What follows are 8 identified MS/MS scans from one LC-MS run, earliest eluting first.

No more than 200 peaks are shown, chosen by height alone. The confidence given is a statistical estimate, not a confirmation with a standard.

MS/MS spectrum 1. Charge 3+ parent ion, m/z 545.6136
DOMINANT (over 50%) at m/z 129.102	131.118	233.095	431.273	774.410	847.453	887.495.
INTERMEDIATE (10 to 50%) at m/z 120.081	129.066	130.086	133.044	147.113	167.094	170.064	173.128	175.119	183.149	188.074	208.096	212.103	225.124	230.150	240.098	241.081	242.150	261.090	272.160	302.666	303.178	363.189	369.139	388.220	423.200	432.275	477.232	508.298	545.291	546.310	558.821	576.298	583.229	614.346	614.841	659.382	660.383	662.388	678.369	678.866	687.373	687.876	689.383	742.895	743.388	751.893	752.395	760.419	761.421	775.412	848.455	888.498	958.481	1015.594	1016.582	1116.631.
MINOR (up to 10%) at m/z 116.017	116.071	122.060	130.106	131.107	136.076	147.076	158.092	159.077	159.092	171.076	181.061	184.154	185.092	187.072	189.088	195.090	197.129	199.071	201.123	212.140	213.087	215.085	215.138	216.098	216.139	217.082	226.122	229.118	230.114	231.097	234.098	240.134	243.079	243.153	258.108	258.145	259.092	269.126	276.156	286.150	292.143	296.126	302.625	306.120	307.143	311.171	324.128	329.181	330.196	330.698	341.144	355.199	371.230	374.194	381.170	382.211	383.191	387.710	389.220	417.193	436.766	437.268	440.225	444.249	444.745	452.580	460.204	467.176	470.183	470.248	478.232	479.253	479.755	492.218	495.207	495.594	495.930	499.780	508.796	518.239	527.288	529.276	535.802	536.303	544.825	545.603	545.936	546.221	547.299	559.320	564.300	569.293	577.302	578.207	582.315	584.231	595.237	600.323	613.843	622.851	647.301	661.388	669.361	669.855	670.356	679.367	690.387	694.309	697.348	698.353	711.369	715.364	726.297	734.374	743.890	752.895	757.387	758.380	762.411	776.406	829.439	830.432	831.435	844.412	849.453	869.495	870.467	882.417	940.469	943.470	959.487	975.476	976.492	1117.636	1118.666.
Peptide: MEEQTKLDLDKQR isolated at M+1 - 99%
Modified residues: none
Elemental formula: C67H116N20O25S
Intensity explained: 33%
Observed mass: 1633.819 Da (M+1 peak)
Order not shown by the fragments: L9-D10
Matched peaks:
mz,ion
887.495,y7
233.095,a2
774.410,y6
431.273,y3
659.382,y5
261.090,b2
175.119,y1
888.498,y7 13C
678.369,y11-H2O²⁺
751.893,y12²⁺
1015.594,y8
687.373,y11²⁺
775.412,y6 13C
614.346,y10-H2O²⁺ 13C
742.895,y12-H2O²⁺
752.395,y12²⁺ 13C
303.178,y2
558.821,y9²⁺
1116.631,y9
678.866,y11-H2O²⁺ 13C
432.275,y3 13C
508.298,y8²⁺
687.876,y11²⁺ 13C
660.383,y5 13C
1117.636,y9 13C
613.843,y10-H2O²⁺
622.851,y10²⁺
661.388,y5 13C2
508.796,y8²⁺ 13C
330.196,y5²⁺
757.387,y6-NH3
234.098,a2 13C
387.710,y6²⁺
286.150,y2-NH3
559.320,y9²⁺ 13C
243.079,b2-H2O
529.276,y4-NH3
330.698,y5²⁺ 13C
444.249,y7²⁺
752.895,y12²⁺ 13C2
870.467,y7-NH3
499.780,y8-NH3²⁺
679.367,y11-H2O²⁺ 13C2
158.092,y1-NH3

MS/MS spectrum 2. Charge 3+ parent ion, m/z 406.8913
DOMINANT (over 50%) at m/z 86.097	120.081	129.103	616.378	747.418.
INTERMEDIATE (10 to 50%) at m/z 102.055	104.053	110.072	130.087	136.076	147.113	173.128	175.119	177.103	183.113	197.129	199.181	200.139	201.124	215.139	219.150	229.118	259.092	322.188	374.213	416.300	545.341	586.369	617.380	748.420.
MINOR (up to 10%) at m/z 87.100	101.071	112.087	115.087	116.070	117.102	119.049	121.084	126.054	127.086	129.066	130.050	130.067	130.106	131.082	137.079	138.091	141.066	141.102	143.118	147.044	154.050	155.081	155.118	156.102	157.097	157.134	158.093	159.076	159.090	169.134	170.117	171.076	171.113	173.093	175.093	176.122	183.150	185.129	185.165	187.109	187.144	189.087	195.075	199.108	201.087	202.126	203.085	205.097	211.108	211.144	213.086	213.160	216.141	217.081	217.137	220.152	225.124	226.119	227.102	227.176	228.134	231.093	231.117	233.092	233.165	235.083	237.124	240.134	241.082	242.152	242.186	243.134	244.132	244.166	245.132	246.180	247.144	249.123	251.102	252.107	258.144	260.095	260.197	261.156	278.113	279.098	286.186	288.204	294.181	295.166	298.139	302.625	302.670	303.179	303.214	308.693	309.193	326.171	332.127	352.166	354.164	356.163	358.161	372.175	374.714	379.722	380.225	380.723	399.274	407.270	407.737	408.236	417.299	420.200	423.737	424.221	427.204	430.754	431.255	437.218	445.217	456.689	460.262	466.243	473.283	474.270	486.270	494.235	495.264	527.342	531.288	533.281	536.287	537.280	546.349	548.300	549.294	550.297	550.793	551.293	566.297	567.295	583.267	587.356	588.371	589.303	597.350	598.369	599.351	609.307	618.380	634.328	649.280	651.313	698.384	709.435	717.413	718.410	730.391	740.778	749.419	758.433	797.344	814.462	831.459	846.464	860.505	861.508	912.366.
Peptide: VEEIMAEIKR isolated at M+1 - 99%
Modified residues: none
Elemental formula: C52H92N14O17S
Intensity explained: 40%
Observed mass: 1217.652 Da (M+1 peak)
Order not shown by the fragments: V1-E2
Matched peaks:
mz,ion
86.097,L/I immonium
616.378,y5
747.418,y6
175.119,y1
104.053,M immonium
201.124,a2
102.055,E immonium
545.341,y4
748.420,y6 13C
416.300,y3
617.380,y5 13C
229.118,b2
200.139,y3-NH3²⁺
374.213,y6²⁺
860.505,y7
303.214,y2
354.164,internal-EEI-H2O
308.693,y5²⁺
87.100,L/I immonium 13C
332.127,internal-MAE
546.349,y4 13C
158.093,y1-NH3
374.714,y6²⁺ 13C
749.419,y6 13C2
286.186,y2-NH3
430.754,y7²⁺
486.270,y8-H2O²⁺
861.508,y7 13C
211.108,b2-H2O
112.087,R-NH3 immonium
599.351,y5-NH3
417.299,y3 13C
358.161,b3
309.193,y5²⁺ 13C
730.391,y6-NH3
202.126,a2 13C
372.175,internal-EEI
550.793,y9-H2O²⁺
431.255,y7²⁺ 13C
551.293,y9-H2O²⁺ 13C
399.274,y3-NH3
618.380,y5 13C2
176.122,y1 13C
598.369,y5-H2O

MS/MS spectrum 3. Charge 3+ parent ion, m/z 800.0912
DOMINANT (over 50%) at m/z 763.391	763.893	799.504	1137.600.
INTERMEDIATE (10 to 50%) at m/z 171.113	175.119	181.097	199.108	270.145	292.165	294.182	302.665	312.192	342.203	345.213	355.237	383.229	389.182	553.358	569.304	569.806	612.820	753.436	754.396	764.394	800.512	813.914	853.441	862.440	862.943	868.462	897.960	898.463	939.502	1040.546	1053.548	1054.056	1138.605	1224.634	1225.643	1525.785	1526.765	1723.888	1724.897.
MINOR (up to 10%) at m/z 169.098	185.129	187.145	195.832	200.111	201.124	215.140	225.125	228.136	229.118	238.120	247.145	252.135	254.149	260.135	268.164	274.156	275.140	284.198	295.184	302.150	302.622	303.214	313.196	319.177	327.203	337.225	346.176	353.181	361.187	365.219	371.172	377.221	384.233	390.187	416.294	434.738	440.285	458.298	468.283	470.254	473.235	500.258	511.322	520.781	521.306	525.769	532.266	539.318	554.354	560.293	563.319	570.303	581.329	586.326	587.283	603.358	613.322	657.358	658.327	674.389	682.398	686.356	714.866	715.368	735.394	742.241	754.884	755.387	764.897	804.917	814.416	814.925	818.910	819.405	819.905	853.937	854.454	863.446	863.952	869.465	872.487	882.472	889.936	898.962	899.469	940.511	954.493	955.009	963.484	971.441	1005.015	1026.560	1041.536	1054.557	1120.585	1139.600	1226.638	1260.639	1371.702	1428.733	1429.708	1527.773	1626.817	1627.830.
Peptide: YKPTIAPTPGFSPTADAEHLKR isolated at M+1 - 99%
Modified residues: none
Elemental formula: C109H169N29O32
Intensity explained: 79%
Observed mass: 2397.252 Da (M+1 peak)
Order not shown by the fragments: Y1-K2
Matched peaks:
mz,ion
763.391,y14²⁺
1137.600,y10
763.893,y14²⁺ 13C
199.108,internal-PT
312.192,internal-PTI
294.182,internal-PTI-H2O
383.229,internal-PTIA
181.097,internal-PT-H2O
753.436,y6
862.943,y16²⁺ 13C
1224.634,y11
175.119,y1
862.440,y16²⁺
569.304,y10²⁺
1138.605,y10 13C
292.165,b2
764.394,y14²⁺ 13C2
897.960,y17²⁺
171.113,internal-PT-CO
1525.785,y14
553.358,y4
868.462,y7
939.502,y8
1723.888,y16
1054.056,y20²⁺ 13C
898.463,y17²⁺ 13C
612.820,y11²⁺
1053.548,y20²⁺
1225.643,y11 13C
1040.546,y9
754.396,y14-H2O²⁺
270.145,internal-APT
389.182,internal-PGFS
813.914,y15²⁺
1724.897,y16 13C
569.806,y10²⁺ 13C
853.441,y16-H2O²⁺
754.884,y14-NH3²⁺
302.150,internal-PGF
1139.600,y10 13C2
863.446,y16²⁺ 13C2
898.962,y17²⁺ 13C2
581.329,internal-PTIAPT
275.140,b2-NH3
682.398,y5
613.322,y11²⁺ 13C
252.135,internal-APT-H2O
303.214,y2
1054.557,y20²⁺ 13C2
869.465,y7 13C
470.254,y8²⁺
1371.702,y12
313.196,internal-PTI 13C
940.511,y8 13C
274.156,b2-H2O
1626.817,y15
587.283,internal-PTPGFS
686.356,y12²⁺
1428.733,y13
853.937,y16-H2O²⁺ 13C
872.487,b8
954.493,y18²⁺
377.221,y6²⁺
657.358,b6-NH3
714.866,y13²⁺
416.294,y3
1627.830,y15 13C
814.416,y15²⁺ 13C
187.145,internal-TI-CO
440.285,internal-KPTI
764.897,y14²⁺ 13C3
384.233,internal-PTIA 13C
674.389,b6
1026.560,b10
1120.585,y10-NH3
570.303,y10²⁺ 13C2
520.781,y9²⁺
169.098,internal-AP
863.952,y16²⁺ 13C3
1226.638,y11 13C2
215.140,internal-TI
899.469,y17²⁺ 13C3
353.181,internal-PTPG
327.203,internal-KPT
434.738,y7²⁺
1005.015,y19²⁺
390.187,internal-PGFS 13C
295.184,internal-PTI-H2O 13C
755.387,y14-NH3²⁺ 13C
586.326,b5-NH3
804.917,y15-H2O²⁺
200.111,internal-PT 13C
185.129,internal-IA
715.368,y13²⁺ 13C
603.358,b5
814.925,y15²⁺ 13C2
560.293,y10-H2O²⁺
473.235,b4-NH3

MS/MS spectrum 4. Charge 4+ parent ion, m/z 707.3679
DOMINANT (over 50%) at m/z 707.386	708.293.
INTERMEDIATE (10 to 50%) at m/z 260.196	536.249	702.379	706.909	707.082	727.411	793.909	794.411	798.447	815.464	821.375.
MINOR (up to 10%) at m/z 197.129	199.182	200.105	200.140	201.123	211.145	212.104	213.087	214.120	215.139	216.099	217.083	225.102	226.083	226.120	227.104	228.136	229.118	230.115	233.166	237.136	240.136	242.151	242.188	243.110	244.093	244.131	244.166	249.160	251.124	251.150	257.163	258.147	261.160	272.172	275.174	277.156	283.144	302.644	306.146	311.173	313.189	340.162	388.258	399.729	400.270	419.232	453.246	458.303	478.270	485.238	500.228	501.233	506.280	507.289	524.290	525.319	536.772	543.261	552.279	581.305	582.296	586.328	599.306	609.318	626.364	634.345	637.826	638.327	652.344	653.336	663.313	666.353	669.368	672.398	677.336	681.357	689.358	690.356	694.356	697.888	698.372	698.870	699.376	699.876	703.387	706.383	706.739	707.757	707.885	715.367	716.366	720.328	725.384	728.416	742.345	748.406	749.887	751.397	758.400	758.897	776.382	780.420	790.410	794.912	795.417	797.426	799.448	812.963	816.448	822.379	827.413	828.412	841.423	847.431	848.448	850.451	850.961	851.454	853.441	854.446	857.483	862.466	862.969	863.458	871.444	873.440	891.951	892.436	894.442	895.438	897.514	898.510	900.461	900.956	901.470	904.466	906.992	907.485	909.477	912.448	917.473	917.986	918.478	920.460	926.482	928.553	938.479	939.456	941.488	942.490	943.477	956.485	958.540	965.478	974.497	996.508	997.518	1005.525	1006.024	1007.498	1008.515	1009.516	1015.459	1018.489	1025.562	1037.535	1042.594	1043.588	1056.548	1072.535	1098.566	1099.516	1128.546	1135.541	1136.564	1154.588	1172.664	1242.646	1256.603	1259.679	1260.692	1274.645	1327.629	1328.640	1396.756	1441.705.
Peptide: TLKENETGTQEVVHSFQVATTHLQK isolated at M+1 - 99%
Modified residues: none
Elemental formula: C122H197N35O42
Intensity explained: 23%
Observed mass: 2825.442 Da (M+1 peak)
Order not shown by the fragments: T1-L2, K3-N5, E11-V12, Q24-K25
Matched peaks:
mz,ion
798.447,y7
727.411,y6
698.870,y12²⁺
215.139,b2
799.448,y7 13C
897.514,y8
1259.679,y11
690.356,y12-NH3²⁺
525.319,y4
388.258,y3
728.416,y6 13C
862.466,y15²⁺
699.376,y12²⁺ 13C
258.147,y2-NH3
1025.562,y9
917.986,y16-NH3²⁺
956.485,b9-H2O
257.163,y2-H2O
942.490,parent³⁺
827.413,b15²⁺
626.364,y5
275.174,y2
716.366,b6 13C
1005.525,y18²⁺
453.246,internal-TTHL
898.510,y8 13C
891.951,b16-H2O²⁺
715.367,b6
974.497,b9
873.440,b8
501.233,internal-KENE
399.729,y7²⁺
340.162,internal-TTH
926.482,y16²⁺
748.406,y13²⁺
197.129,b2-H2O
1172.664,y10
1006.024,y18²⁺ 13C
543.261,b10-NH3²⁺
892.436,b16-NH3²⁺
917.473,y16-H2O²⁺
1396.756,y12
586.328,b5
996.508,y18-H2O²⁺
1260.692,y11 13C
853.441,y15-H2O²⁺
862.969,y15²⁺ 13C
1242.646,y11-NH3
500.228,internal-HSFQ
699.876,y12²⁺ 13C2

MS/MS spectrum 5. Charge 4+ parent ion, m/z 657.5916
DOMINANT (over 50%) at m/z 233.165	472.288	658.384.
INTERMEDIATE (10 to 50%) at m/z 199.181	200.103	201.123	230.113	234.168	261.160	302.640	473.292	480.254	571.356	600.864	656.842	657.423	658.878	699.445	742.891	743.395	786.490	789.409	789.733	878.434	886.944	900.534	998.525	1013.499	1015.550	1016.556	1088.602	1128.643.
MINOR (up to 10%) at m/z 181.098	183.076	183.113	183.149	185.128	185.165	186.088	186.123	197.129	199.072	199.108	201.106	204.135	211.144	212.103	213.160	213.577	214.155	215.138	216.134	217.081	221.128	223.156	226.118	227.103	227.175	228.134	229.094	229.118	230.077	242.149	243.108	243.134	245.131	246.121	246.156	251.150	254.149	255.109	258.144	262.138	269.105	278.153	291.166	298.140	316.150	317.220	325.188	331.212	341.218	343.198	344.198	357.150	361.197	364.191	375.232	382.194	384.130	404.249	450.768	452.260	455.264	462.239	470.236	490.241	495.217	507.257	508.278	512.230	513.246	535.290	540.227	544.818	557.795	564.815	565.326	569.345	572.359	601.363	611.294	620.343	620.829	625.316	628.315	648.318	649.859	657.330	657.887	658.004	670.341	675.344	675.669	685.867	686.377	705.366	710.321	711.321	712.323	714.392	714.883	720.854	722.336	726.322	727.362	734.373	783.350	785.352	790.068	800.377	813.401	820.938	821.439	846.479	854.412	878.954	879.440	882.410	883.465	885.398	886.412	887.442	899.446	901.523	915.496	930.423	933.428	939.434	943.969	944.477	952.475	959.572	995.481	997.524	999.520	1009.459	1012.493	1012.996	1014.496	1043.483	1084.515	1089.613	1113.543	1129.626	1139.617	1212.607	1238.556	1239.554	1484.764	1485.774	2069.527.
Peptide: FITQIHMDGVGGGGQIDNSKVPSLR isolated at M+1 - 99%
Modified residues: none
Elemental formula: C113H184N34O36S
Intensity explained: 52%
Observed mass: 2626.337 Da (M+1 peak)
Order not shown by the fragments: F1-I2, T3-I5, G13-Q15, S23-R25
Matched peaks:
mz,ion
233.165,a2
472.288,y4
1015.550,y9
571.356,y5
230.113,internal-TQ
900.534,y8
473.292,y4 13C
743.395,y15²⁺ 13C
1016.556,y9 13C
789.409,y23³⁺
261.160,b2
998.525,y9-NH3
201.123,internal-SL
786.490,y7
1128.643,y10
742.891,y15²⁺
1013.499,y20²⁺ 13C2
699.445,y6
480.254,internal-TQIH
234.168,a2 13C
878.434,y18²⁺
943.969,y19²⁺
508.278,y9²⁺
675.344,y20³⁺
251.150,internal-IH
1012.493,y20²⁺
705.366,y14-H2O²⁺
854.412,b7-NH3
1043.483,b9
1012.996,y20²⁺ 13C
620.343,y11-NH3²⁺
186.088,internal-GQ
572.359,y5 13C
197.129,internal-VP
455.264,y4-NH3
1484.764,y15
820.938,y17²⁺
242.149,internal-QI
243.108,internal-GGQ
714.392,y14²⁺
821.439,y17²⁺ 13C
229.094,internal-GGGG
734.373,y15-NH3²⁺
564.815,y10²⁺
215.138,internal-IT
223.156,internal-IH-CO
997.524,y9-H2O
450.768,y8²⁺
212.103,internal-TQ-H2O
269.105,internal-HM
375.232,y3
944.477,y19²⁺ 13C
325.188,internal-ITQ-H2O
341.218,y6-H2O²⁺
343.198,internal-ITQ
1485.774,y15 13C
183.113,internal-SL-H2O
384.130,internal-HMD
999.520,y9-NH3 13C
229.118,internal-ID
685.867,y13²⁺
216.134,internal-SK
230.077,internal-DN
648.318,b13-H2O²⁺
513.246,b9-H2O²⁺
228.134,y4-NH3²⁺
214.155,internal-QI-CO

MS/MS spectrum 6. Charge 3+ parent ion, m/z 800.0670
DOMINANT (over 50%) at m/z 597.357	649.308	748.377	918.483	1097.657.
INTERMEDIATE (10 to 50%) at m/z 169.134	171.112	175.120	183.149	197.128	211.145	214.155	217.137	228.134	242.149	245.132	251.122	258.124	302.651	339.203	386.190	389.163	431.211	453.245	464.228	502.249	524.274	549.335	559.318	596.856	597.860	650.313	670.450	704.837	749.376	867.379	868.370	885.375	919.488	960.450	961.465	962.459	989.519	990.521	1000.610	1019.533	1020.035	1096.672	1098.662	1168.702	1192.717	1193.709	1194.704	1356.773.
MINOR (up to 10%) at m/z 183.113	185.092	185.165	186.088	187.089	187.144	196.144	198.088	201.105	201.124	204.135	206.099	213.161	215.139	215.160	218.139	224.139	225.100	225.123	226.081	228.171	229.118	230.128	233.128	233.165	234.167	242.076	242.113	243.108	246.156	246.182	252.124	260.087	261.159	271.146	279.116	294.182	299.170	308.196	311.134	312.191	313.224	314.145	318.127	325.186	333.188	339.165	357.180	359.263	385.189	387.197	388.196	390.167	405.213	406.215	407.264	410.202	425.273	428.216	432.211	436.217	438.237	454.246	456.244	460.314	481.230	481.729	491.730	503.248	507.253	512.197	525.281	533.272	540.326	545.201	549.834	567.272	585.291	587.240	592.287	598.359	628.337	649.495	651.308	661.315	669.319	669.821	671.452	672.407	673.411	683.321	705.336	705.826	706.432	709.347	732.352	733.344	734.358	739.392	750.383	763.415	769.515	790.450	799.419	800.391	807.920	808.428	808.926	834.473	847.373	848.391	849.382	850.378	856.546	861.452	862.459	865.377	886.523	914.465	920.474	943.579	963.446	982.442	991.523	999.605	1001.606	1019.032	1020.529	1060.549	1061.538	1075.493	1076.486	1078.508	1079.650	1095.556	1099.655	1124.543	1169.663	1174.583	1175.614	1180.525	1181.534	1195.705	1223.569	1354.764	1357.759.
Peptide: GLGLDENGEPLQNAAGLVGQMSAR isolated at M+1 - 99%
Modified residues: none
Elemental formula: C99H165N31O36S
Intensity explained: 27%
Observed mass: 2397.179 Da (M+1 peak)
Order not shown by the fragments: G1-L2, L4-D5, N7-P10, L11-N13
Matched peaks:
mz,ion
649.308,y6
918.483,y9
748.377,y7
989.519,y10
242.149,internal-AGL
919.488,y9 13C
650.313,y6 13C
175.120,y1
749.376,y7 13C
339.203,internal-PLQ
990.521,y10 13C
228.134,b3
453.245,internal-PLQN
868.370,b9-NH3
171.112,b2
867.379,b9-H2O
464.228,y4
861.452,y8
1060.549,y11
333.188,y3
592.287,y5
456.244,b5
750.383,y7 13C2
314.145,internal-QNA
862.459,y8 13C
982.442,b10
246.156,y2
991.523,y10 13C2
454.246,internal-PLQN 13C
567.272,b6-H2O
438.237,b5-H2O
1078.508,b11-NH3
585.291,b6

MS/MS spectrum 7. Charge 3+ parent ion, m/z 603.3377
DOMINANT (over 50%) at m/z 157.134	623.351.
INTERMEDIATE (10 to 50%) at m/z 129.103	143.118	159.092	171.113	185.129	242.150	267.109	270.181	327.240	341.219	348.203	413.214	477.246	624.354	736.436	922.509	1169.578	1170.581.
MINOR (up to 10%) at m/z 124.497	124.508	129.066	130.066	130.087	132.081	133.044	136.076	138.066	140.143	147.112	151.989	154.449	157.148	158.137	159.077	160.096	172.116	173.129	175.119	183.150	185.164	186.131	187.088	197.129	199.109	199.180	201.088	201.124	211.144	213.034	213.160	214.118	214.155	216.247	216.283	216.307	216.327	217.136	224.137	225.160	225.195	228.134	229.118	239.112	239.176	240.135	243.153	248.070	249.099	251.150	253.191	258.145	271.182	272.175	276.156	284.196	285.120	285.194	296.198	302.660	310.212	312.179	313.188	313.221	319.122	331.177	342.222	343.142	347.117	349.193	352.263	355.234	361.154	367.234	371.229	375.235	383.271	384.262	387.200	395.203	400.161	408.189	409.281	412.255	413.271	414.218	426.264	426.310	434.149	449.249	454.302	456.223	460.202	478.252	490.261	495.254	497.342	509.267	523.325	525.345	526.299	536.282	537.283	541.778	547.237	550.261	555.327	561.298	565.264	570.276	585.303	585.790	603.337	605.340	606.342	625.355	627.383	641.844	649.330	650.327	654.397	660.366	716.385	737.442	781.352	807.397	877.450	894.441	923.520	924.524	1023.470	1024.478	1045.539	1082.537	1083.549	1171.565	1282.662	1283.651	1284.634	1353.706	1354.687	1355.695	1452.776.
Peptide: LAGLVALSC[Carbamidomethyl]WLPLHEK isolated at M+1 - 99%
Modified residues: carbamidomethylation on C9
Elemental formula: C84H135N21O21S
Intensity explained: 77%
Observed mass: 1806.991 Da (M+1 peak)
Order not shown by the fragments: L1-A2
Matched peaks:
mz,ion
623.351,y5
157.134,a2
242.150,b3
185.129,b2
413.214,y3
159.092,W immonium
624.354,y5 13C
270.181,internal-GLV
1169.578,y9
736.436,y6
171.113,internal-GL
341.219,internal-AGLV
143.118,internal-GL-CO
922.509,y7
327.240,a4
267.109,internal-HE
1170.581,y9 13C
477.246,internal-PLHE
129.103,y1-H2O
348.203,internal-PLH
1082.537,y8
284.196,internal-LVA
248.070,internal-SC[Carbamidomethyl]
737.442,y6 13C
276.156,y2
130.066,y2-NH3²⁺
258.145,y2-H2O
1353.706,y11
185.164,internal-LV-CO
355.234,b4
133.044,C(cam) immonium
923.520,y7 13C
1282.662,y10
525.345,b6
605.340,y5-H2O
343.142,internal-LSC[Carbamidomethyl]-H2O
454.302,b5
1083.549,y8 13C
395.203,y3-H2O
158.137,a2 13C
213.160,internal-LV
434.149,internal-SC[Carbamidomethyl]W
526.299,y4
319.122,internal-C[Carbamidomethyl]W-CO
147.112,y1
625.355,y5 13C2
243.153,b3 13C
201.124,internal-LS
173.129,internal-LS-CO
414.218,y3 13C
312.179,y5²⁺
130.087,y1-NH3
426.310,a5
160.096,W immonium 13C
251.150,internal-LH
186.131,b2 13C
347.117,internal-C[Carbamidomethyl]W
342.222,internal-AGLV 13C
460.202,internal-C[Carbamidomethyl]WL
183.150,internal-LP-CO
271.182,internal-GLV 13C
478.252,internal-PLHE 13C
547.237,internal-LSC[Carbamidomethyl]W
172.116,internal-GL 13C
211.144,internal-LP
371.229,internal-VALS
497.342,a6
924.524,y7 13C2
606.342,y5-H2O 13C
249.099,internal-HE-H2O
214.155,a3
224.137,b3-H2O
361.154,internal-LSC[Carbamidomethyl]
541.778,y8²⁺
1452.776,y12
129.066,internal-AG
239.112,internal-HE-CO
509.267,y4-NH3

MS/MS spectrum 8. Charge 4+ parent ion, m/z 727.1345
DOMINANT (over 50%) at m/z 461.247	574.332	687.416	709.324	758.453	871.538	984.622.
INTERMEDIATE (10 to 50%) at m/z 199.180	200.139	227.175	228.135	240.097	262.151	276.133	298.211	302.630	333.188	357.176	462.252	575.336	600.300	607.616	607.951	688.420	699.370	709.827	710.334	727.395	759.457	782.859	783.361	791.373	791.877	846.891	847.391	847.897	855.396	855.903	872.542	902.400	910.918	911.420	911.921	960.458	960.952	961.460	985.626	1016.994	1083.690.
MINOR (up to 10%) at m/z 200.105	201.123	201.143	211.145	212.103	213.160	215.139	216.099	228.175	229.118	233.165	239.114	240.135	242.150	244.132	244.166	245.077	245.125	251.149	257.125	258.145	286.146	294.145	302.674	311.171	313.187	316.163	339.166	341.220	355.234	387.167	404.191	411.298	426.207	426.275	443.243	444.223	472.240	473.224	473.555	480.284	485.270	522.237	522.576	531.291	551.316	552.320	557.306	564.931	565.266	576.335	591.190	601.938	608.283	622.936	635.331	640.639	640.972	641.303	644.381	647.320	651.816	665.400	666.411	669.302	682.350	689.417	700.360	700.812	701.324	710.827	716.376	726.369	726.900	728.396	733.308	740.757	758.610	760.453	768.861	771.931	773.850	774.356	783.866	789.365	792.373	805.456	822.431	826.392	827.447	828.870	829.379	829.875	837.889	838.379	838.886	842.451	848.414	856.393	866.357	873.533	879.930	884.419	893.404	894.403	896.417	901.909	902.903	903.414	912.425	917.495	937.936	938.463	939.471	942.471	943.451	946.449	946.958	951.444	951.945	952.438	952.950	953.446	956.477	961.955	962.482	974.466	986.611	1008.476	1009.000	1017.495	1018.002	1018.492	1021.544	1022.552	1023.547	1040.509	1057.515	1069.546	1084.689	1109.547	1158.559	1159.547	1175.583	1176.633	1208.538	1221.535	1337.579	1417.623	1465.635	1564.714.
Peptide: NLEKDVKDDTSGDFQQVLIALLQASR isolated at M+2 - 99%
Modified residues: none
Elemental formula: C125H207N35O44
Intensity explained: 76%
Observed mass: 2904.509 Da (M+2 peak)
Order not shown by the fragments: N1-L2, K7-D9, S11-G12, S25-R26
Matched peaks:
mz,ion
758.453,y7
871.538,y8
574.332,y5
687.416,y6
709.324,b13²⁺
984.622,y9
461.247,y4
911.420,b16²⁺ 13C
709.827,b13²⁺ 13C
759.457,y7 13C
910.918,b16²⁺
200.139,a2
872.542,y8 13C
228.135,b2
846.891,b15²⁺
985.626,y9 13C
847.391,b15²⁺ 13C
782.859,b14²⁺
960.952,b17²⁺ 13C
333.188,y3
688.420,y6 13C
699.370,b6
911.921,b16²⁺ 13C2
960.458,b17²⁺
783.361,b14²⁺ 13C
575.336,y5 13C
199.180,internal-LI-CO
357.176,b3
710.334,b13²⁺ 13C2
262.151,y2
961.460,b17²⁺ 13C2
276.133,internal-FQ
462.252,y4 13C
600.300,b5
902.400,b16-NH3²⁺
1083.690,y10
1016.994,b18²⁺
298.211,internal-LIA
227.175,internal-LI
607.616,b16³⁺
607.951,b16³⁺ 13C
847.897,b15²⁺ 13C2
242.150,internal-LQ
951.945,b17-NH3²⁺
444.223,y4-NH3
257.125,internal-QQ
902.903,b16-NH3²⁺ 13C
837.889,b15-H2O²⁺
564.931,b15³⁺
901.909,b16-H2O²⁺
912.425,b16²⁺ 13C3
1084.689,y10 13C
700.812,b13-NH3²⁺
838.886,b15-NH3²⁺ 13C
838.379,b15-NH3²⁺
783.866,b14²⁺ 13C2
773.850,b14-H2O²⁺
213.160,internal-VL
1017.495,b18²⁺ 13C
961.955,b17²⁺ 13C3
565.266,b15³⁺ 13C
1018.002,b18²⁺ 13C2
240.135,internal-EK-H2O
404.191,internal-FQQ
473.224,b13³⁺
473.555,b13³⁺ 13C
608.283,b16³⁺ 13C2
258.145,internal-EK
1057.515,b9
201.143,a2 13C
640.639,b17³⁺
774.356,b14-H2O²⁺ 13C
1008.476,b18-NH3²⁺
245.125,y2-NH3
640.972,b17³⁺ 13C
1564.714,b14
951.444,b17-H2O²⁺
576.335,y5 13C2
200.105,internal-QA
557.306,y5-NH3
1158.559,b10
651.816,b12²⁺
316.163,y3-NH3
339.166,b3-H2O
522.576,b14³⁺ 13C
641.303,b17³⁺ 13C2
355.234,internal-LLQ
313.187,internal-LQA
411.298,internal-LIAL
341.220,internal-QVL
426.275,internal-ALLQ
472.240,internal-EKDV
522.237,b14³⁺
485.270,b4

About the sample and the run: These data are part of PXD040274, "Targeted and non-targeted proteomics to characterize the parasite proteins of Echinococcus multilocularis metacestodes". The analysed material came from Echinococcus multilocularis. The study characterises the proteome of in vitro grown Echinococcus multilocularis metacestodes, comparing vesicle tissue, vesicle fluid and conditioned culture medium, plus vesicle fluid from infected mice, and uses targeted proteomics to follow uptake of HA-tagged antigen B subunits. Sample conditions: material: metacestode vesicle tissue; method: nanoLC C18, Q Exactive, data-dependent label-free. Enzymatic digestion was performed using trypsin. The peptide ions were fragmented by HCD.